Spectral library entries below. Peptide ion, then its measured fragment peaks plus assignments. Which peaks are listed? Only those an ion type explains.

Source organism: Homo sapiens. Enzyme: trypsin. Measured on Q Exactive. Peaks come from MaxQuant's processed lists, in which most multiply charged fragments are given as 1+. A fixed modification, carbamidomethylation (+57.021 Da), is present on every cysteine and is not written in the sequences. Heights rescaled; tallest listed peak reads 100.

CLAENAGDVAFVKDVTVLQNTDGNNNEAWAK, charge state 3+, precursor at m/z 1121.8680
101.071;5[immonium Q] 120.081;5[immonium F] 129.102;20[y1-H2O] 133.043;14[a1] 147.113;14[y1]
159.091;9[immonium W] 201.086;7[int. AE] 201.123;5[y2-NH3] 216.097;5[int. NT] 218.149;22[y2]
226.081;5[int. EN-H2O] 242.149;6[int. LQ] 244.092;6[int. EN] 246.126;100[a2] 274.121;59[b2]
315.130;10[int. AEN] 318.180;5[int. VAF] 345.158;66[b3] 386.168;5[int. AENA] 404.228;22[y3]
474.201;17[b4] 475.264;22[y4] 571.215;8[b5-NH3] 588.239;5[b5] 604.307;8[y5]
642.255;15[b6-NH3] 659.276;15[b6] 718.347;13[y6] 831.324;5[b8] 913.369;7[b9-NH3]
1001.442;5[b10] 1003.458;35[y9] 1118.480;23[y10] 1217.597;7[y22^2+] 1219.528;16[y11]
1333.571;32[y12] 1444.607;10[y13-NH3] 1461.648;9[y13] 1574.724;14[y14] 1600.725;4[b30-NH3^2+]
1673.775;4[y15] 3090.447;12[y29]
Posterior probability: 99%

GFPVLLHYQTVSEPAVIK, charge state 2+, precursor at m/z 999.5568
101.071;23[immonium Q] 110.071;35[immonium H] 120.081;23[immonium F] 129.102;81[y1-H2O] 130.086;62[y1-NH3]
136.075;33[immonium Y] 147.112;100[y1] 242.187;15[y2-H2O] 260.196;93[y2] 268.164;64[int. PAV]
302.149;32[b3] 310.211;28[int. PVL] 359.263;32[y3] 401.215;23[b4] 486.305;29[a5]
514.301;68[b5] 527.353;97[y5] 599.388;26[a6] 627.384;25[b6] 743.433;51[y7]
764.441;20[b7] 897.508;20[y16^2+] 1071.596;31[y10] 1234.652;30[y11] 1255.685;26[b11]
1371.715;92[y12] 1471.732;28[b13] 1484.800;18[y13]
Posterior probability: 99%